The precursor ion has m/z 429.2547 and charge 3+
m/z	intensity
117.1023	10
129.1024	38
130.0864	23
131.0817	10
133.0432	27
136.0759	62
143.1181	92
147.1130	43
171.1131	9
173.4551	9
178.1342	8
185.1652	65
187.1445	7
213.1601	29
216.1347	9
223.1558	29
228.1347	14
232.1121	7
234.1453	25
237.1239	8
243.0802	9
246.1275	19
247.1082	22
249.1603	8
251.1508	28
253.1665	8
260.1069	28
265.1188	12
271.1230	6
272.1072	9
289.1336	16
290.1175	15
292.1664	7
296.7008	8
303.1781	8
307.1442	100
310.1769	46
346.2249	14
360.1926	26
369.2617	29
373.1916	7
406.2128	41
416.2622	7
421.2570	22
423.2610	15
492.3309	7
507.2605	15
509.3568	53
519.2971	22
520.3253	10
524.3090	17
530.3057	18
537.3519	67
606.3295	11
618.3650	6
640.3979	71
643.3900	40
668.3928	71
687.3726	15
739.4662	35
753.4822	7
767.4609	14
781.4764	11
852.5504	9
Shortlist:
  VIRPAMVIVC(+57.02)K	99%
Elemental formula: C57H104N16O13S2
Explained intensity: 51%
Source protein: Protein GrpE (grpE, Q8RH07)
Position in protein: 188-198
Neutral mass: 1284.742 Da
Peak assignments:
m/z 129.10: y1-H2O
m/z 130.09: y1-NH3
m/z 133.04: imm. C(cam)
m/z 147.11: y1
m/z 185.17: a2
m/z 213.16: b2
m/z 289.13: y2-H2O
m/z 290.12: y2-NH3
m/z 307.14: y2
m/z 369.26: b3
m/z 373.19: int IVC(+57.02)
m/z 406.21: y3
m/z 509.36: a5
m/z 519.30: y4
m/z 520.33: b5-NH3
m/z 537.35: b5
m/z 618.37: y5
m/z 640.40: a6
m/z 668.39: b6
m/z 739.47: a7
m/z 767.46: b7

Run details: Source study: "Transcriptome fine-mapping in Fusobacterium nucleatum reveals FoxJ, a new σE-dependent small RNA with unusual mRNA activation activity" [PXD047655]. The biological source of the sample is Fusobacterium nucleatum subsp. nucleatum ATCC 23726. Proteins were subjected to digestion with trypsin. Which instrument and fragmentation? Orbitrap Fusion and HCD.